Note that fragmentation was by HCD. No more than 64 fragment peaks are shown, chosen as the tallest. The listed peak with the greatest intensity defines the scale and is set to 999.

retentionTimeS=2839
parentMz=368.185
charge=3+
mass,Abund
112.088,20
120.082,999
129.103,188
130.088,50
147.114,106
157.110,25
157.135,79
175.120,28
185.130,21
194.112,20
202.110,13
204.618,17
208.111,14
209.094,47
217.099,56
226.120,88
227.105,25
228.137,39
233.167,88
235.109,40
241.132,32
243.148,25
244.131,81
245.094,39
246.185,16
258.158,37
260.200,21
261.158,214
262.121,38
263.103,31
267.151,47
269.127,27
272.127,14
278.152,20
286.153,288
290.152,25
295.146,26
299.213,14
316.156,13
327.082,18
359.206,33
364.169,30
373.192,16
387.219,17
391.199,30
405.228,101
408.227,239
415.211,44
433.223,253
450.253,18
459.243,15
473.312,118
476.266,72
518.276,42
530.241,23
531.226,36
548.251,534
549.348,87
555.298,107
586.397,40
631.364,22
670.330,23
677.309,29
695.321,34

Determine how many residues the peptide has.
The peptide has 8 residues.

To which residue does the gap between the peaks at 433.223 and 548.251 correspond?
The gap amounts to 115.028; the matching residue is aspartate (D) at residue mass 115.027.

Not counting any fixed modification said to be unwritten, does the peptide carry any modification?
The answer is no.

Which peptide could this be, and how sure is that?
- REFDFFNK (prob. 99%)

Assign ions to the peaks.
y1	147.114
y2	261.158
y3	408.227
y3++	204.618
y4	555.298
y4++	278.152
y5	670.330
b2	286.153
b3	433.223
b4	548.251
b5	695.321
y1-H2O	129.103
y1-NH3	130.088
y2-H2O	243.148
y2-NH3	244.131
y3-NH3	391.199
b2-NH3	269.127
b3-H2O	415.211
b3-H2O++	208.111
b4-H2O	530.241
b4-NH3	531.226
b5-H2O	677.309
a2	258.158
a3	405.228
int FD-CO	235.109
int FN	262.121
int FD	263.103
int FF-CO	267.151
int FF	295.146
imm(R-NH3)	112.088
imm(F)	120.082

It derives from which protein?
Putative inactive phosphatidylinositol 4-kinase alpha-like protein P1 (PI4KAP1, Q8N8J0), residues 200 to 207; it is shared, with other genes numbering 1.

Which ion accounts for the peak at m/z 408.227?
The signal at m/z 408.227 is annotated y3: the last 3 residues (FNK), charge 1+.

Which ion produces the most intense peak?
Identity of m/z 120.082: imm(F) - the immonium ion of phenylalanine.

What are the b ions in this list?
b2, b3, b4 and b5.